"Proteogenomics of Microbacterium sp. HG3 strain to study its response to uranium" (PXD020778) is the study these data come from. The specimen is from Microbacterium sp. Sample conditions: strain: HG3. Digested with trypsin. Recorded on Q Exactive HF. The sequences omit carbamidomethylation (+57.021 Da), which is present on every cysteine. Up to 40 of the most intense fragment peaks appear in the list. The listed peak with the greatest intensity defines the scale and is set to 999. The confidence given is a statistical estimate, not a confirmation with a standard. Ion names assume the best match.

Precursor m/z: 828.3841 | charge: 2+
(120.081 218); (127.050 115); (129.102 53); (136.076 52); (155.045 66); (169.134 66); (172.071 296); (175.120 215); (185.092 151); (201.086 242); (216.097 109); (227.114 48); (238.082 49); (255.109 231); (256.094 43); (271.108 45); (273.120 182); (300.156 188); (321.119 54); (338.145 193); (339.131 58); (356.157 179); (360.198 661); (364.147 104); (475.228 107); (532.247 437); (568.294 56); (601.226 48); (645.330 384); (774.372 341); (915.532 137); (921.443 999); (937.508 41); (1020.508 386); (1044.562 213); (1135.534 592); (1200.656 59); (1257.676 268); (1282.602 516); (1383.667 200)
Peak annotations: 120.081 = immonium F | 155.045 = b2-17 | 172.071 = b2 | 175.120 = y1 | 216.097 = internal NT | 255.109 = b3-18 | 256.094 = b3-17 | 273.120 = b3 | 300.156 = internal ELG | 356.157 = b4-18 | 360.198 = y3 | 364.147 = internal TFD | 475.228 = y4 | 532.247 = y5 | 645.330 = y6 | 774.372 = y7 | 921.443 = y8 | 1020.508 = y9 | 1135.534 = y10 | 1282.602 = y11 | 1383.667 = y12
Ranked matches:
  GNTTFDVFELGDQGR - almost certain, 99%
Theoretical neutral mass: 1654.7587 Da; Precursor error: -3.1 ppm; Share of listed intensity explained: 77%; Cleavages seen: 12 of 14; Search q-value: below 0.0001; Measured neutral mass: 1654.754 Da; Stretches of unproven order: G1-N2, Q13-G14